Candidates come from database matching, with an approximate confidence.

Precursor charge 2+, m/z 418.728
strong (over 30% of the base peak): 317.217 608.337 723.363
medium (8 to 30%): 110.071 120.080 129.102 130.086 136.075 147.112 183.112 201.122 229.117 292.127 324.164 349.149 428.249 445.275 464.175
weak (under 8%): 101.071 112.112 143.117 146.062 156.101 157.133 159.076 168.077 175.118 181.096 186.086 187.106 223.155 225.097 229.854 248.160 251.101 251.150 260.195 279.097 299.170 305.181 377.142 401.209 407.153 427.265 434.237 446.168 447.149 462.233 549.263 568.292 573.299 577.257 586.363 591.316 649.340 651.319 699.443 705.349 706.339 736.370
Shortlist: {"LDYQGIK": 0.99}
PTMs: none | Molecular formula: C38H61N9O12 | Intensity explained: 76% | Bonds covered: 6 of 6 | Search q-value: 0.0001 | From protein: Chaperone protein ClpB (clpB, Q9KU18) | Observed mass: 835.441 Da | Order not fixed by the main ion series: none
Marked peaks: 147.11 y1 | 260.20 y2 | 317.22 y3 | 445.28 y4 | 608.34 y5 | 723.36 y6 | 229.12 b2 | 577.26 b5 | 129.10 y1-H2O | 130.09 y1-NH3 | 427.27 y4-H2O | 428.25 y4-NH3 | 591.32 y5-NH3 | 705.35 y6-H2O | 706.34 y6-NH3 | 201.12 a2 | 549.26 a5 | 186.09 internal QG | 251.10 internal DY-CO | 279.10 internal DY | 292.13 internal YQ | 299.17 internal QGI | 349.15 internal YQG | 407.15 internal DYQ | 462.23 internal YQGI | 464.18 internal DYQG | 101.07 imm Q | 136.08 imm Y

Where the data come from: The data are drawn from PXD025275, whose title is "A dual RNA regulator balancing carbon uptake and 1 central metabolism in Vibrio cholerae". The sample originates from Vibrio cholerae O1 biovar El Tor str. N16961. Sample conditions: material: cell lysate immunoprecipitate; genotype: wild type with SPA-tagged vcdP over-expression plasmid; treatment: anti-FLAG pull-down; medium: LB; time: mid-log phase. The protein sample was treated with trypsin for digestion. Setup: Q Exactive Plus, HCD.